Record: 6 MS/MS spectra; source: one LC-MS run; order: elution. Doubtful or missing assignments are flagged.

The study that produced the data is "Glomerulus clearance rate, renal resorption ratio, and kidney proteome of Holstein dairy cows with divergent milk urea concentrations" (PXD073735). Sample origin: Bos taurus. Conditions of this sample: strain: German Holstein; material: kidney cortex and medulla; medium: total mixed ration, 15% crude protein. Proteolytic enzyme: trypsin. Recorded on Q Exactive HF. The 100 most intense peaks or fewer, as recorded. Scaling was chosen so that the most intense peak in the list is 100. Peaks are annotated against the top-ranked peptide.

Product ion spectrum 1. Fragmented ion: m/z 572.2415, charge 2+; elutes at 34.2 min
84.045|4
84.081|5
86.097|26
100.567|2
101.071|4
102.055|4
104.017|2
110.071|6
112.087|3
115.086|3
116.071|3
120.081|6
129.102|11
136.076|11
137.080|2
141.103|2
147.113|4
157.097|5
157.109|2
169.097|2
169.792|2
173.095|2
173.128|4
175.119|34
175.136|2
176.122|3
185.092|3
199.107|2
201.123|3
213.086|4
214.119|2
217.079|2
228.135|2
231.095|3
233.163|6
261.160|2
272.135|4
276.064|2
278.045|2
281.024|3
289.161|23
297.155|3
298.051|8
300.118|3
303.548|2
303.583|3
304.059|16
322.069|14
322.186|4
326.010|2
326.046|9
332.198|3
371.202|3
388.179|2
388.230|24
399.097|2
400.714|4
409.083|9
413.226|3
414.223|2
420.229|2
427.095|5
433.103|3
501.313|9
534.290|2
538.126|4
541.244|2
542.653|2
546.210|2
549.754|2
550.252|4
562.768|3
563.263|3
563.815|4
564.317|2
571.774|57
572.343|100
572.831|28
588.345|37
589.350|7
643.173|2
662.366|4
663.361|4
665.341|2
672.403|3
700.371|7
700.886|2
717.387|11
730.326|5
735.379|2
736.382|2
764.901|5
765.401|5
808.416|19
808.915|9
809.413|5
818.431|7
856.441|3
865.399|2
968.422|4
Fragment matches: 175.119: y1+ | 289.161: y2+ | 388.230: y3+ | 501.313: y4+ | 588.345: y5+ | 717.387: y6+ | 818.431: y7+ | 326.046: b2+ | 427.095: b3+ | 643.173: b5+ | 157.109: y1-H2O+ | 272.135: y2-NH3+ | 371.202: y3-NH3+ | 400.714: y7-H2O++ | 409.083: b3-H2O+ | 538.126: b4-H2O+ | 298.051: a2+ | 399.097: a3+ | 173.128: int. SL-CO | 201.123: int. SL | 213.086: int. TE-H2O | 214.119: int. VN | 217.079: int. ES | 231.095: int. TE | 84.045: immonium E-H2O | 86.097: immonium L/I | 102.055: immonium E | 112.087: immonium R-NH3 | 176.122: y1+ iso1 | 589.350: y5+ iso1
Proposed peptides: {"C(triox)C(pam)TESLVNR": 0.90}
Error: -1.0 ppm
Bond coverage: 7 of 8
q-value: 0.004

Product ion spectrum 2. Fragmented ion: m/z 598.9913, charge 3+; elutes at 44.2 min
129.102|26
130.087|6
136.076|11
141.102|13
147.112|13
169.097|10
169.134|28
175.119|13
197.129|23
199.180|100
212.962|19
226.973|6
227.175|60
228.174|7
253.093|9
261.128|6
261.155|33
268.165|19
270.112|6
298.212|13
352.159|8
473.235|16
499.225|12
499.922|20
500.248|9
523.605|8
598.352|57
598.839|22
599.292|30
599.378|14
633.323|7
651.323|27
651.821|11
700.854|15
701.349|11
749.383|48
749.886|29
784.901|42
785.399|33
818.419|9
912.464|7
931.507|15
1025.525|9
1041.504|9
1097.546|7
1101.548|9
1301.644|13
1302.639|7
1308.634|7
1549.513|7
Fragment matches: 147.112: y1+ | 261.155: y2+ | 473.235: y4+ | 1101.548: y9+ | 1301.644: y11+ | 651.323: y11++ | 700.854: y12++ | 749.383: y13++ | 499.922: y13+++ | 784.901: y14++ | 523.605: y14+++ | 227.175: b2+ | 298.212: b3+ | 129.102: y1-H2O+ | 130.087: y1-NH3+ | 199.180: a2+ | 141.102: int. AP-CO | 169.097: int. AP | 169.134: int. PV-CO | 197.129: int. PV | 268.165: int. APV | 651.821: y11++ iso1 | 701.349: y12++ iso1 | 749.886: y13++ iso1 | 785.399: y14++ iso1 | 1302.639: y11+ iso1
Proposed peptides: {"LIAPVAEEETRIPN(deam)NK": 0.90, "LIAPVAEEETRIPNN(deam)K": 0.05}
The fragments leave the site open.
Error: -0.1 ppm
Bond coverage: 8 of 15
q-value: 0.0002
Protein match: L-lactate dehydrogenase B chain (LDHB, Q5E9B1)
Taxon: Bos taurus

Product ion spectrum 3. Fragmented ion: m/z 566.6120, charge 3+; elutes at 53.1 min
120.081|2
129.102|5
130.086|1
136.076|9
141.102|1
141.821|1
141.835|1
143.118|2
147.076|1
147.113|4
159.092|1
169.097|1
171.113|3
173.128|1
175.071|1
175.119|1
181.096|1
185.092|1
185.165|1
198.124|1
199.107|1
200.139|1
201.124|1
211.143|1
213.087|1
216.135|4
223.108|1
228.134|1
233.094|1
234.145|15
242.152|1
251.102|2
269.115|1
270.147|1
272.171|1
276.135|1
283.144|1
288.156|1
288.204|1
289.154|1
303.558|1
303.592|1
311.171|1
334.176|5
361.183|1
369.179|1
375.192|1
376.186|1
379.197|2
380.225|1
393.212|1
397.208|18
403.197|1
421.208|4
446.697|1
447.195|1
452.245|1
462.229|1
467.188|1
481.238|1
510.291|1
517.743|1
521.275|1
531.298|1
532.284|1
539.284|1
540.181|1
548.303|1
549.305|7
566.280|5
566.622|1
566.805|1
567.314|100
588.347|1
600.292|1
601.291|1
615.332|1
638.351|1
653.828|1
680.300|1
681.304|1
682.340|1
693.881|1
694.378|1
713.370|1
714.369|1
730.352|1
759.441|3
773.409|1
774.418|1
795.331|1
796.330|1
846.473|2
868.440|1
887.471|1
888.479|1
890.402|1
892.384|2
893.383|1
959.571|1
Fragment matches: 175.119: y1+ | 361.183: y3+ | 181.096: y3++ | 462.229: y4+ | 680.300: y6+ | 795.331: y7+ | 892.384: y8+ | 446.697: y8++ | 171.113: b2+ | 539.284: b6+ | 638.351: b7+ | 223.108: y4-NH3++ | 521.275: b6-H2O+ | 143.118: a2+ | 447.195: y8++ iso1 | 681.304: y6+ iso1 | 796.330: y7+ iso1 | 893.383: y8+ iso1
Proposed peptides: {"IGPGVDVPAPDMSTGER": 0.90}
Error: +3.0 ppm
Bond coverage: 9 of 16
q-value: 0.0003

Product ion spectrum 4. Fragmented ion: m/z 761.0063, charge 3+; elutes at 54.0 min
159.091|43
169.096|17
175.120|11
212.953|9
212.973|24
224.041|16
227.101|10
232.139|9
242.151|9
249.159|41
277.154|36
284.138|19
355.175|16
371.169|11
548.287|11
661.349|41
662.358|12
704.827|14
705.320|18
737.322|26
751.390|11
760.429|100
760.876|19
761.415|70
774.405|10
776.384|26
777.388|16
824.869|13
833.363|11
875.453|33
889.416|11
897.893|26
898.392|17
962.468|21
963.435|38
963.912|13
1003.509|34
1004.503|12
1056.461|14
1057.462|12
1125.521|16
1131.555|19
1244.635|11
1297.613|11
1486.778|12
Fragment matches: 661.349: y5+ | 776.384: y6+ | 962.468: y7+ | 1125.521: y8+ | 704.827: y11++ | 833.363: y13++ | 897.893: y14++ | 963.435: y15++ | 1056.461: y16++ | 169.096: b2+ | 355.175: b3+ | 824.869: y13-NH3++ | 159.091: immonium W | 662.358: y5+ iso1 | 777.388: y6+ iso1 | 898.392: y14++ iso1
Proposed peptides: {"APWMEQEGPEYWDEQTRK isolated at M+1": 0.70, "APWMEQEGPEYWDQETRK isolated at M+1": 0.15}
More than one sequence is compatible with the scan.

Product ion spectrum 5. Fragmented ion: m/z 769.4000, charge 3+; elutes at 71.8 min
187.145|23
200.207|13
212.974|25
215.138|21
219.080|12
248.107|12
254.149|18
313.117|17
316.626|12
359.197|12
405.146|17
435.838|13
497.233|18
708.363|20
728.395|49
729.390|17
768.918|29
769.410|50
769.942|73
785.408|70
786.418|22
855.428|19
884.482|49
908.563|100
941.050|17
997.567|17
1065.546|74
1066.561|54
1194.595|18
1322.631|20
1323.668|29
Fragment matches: none
Proposed peptides: unidentified

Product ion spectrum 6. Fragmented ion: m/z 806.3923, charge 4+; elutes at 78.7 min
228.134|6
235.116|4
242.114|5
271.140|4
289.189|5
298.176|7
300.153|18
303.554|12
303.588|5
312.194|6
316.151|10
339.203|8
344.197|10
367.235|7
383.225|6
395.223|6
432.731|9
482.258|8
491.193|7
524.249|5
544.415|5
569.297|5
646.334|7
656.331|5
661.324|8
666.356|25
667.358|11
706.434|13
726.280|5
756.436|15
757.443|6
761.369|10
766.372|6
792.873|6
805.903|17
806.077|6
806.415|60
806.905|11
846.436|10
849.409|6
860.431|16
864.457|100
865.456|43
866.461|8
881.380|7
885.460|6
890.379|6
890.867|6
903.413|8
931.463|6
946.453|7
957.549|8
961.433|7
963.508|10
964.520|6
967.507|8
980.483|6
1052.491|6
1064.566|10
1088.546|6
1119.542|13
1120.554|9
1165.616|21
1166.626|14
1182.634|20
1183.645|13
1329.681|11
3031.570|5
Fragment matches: 569.297: y5+ | 666.356: y6+ | 864.457: y8+ | 432.731: y8++ | 963.508: y9+ | 482.258: y9++ | 1064.566: y10+ | 1165.616: y11+ | 980.483: y18++ | 300.153: b3+ | 903.413: b9+ | 846.436: y8-H2O+ | 885.460: y16-H2O++ | 395.223: b4-H2O+ | 235.116: int. PH | 298.176: int. TVP | 661.324: int. PTPHLD | 667.358: y6+ iso1 | 865.456: y8+ iso1 | 866.461: y8+ iso2 | 1166.626: y11+ iso1
Proposed peptides: {"EGLLSM(ox)ANAGSNTN(deam)GSQFFITTVPTPHLDGK isolated at M+1": 0.85, "something unlisted": 0.15}
Bond coverage: 9 of 30
Protein match: Peptidyl-prolyl cis-trans isomerase D (PPID, P26882)
Taxon: Bos taurus